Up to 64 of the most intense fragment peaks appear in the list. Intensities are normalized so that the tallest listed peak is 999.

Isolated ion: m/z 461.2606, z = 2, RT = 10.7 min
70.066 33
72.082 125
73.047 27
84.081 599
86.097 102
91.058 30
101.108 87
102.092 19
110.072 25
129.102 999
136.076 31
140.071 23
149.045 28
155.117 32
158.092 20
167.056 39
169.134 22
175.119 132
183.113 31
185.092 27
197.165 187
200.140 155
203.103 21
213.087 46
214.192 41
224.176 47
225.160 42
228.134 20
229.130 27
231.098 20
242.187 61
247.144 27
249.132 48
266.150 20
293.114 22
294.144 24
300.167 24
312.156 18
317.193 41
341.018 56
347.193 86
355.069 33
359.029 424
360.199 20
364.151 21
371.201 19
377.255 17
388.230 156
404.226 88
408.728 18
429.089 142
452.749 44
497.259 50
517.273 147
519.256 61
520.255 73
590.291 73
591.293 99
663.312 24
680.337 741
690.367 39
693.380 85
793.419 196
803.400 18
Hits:
- KIYEAAAR: almost certain, 99%
Elemental formula: C41H68N12O12
Error: -1.4 ppm
Bond coverage: 6 of 7
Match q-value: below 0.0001
Protein match: Elongation factor Ts (tsf, Q0RDQ5)
Residues: 130-137
Species: Frankia alni
Observed mass: 920.507 Da
Fragment annotation:
680.337	y6
84.081	imm K-NH3
793.419	y7
388.230	y4
517.273	y5
175.119	y1
86.097	imm L/I
101.108	a1
242.187	b2
224.176	b2-H2O
452.749	prec-NH3(2+)
225.160	b2-NH3
317.193	y3
214.192	a2
136.076	imm Y
229.130	y2-NH3
663.312	y6-NH3
300.167	y3-NH3
364.151	int(YEA)
158.092	y1-NH3
371.201	y4-NH3
377.255	a3

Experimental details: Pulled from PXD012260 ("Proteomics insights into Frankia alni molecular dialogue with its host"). Species sampled: Frankia alni ACN14a. Proteins briefly run into SDS-PAGE, excised as a single band, trypsin-digested; peptides analysed by nanoLC-MS/MS on a Q Exactive HF. The digest was prepared with trypsin.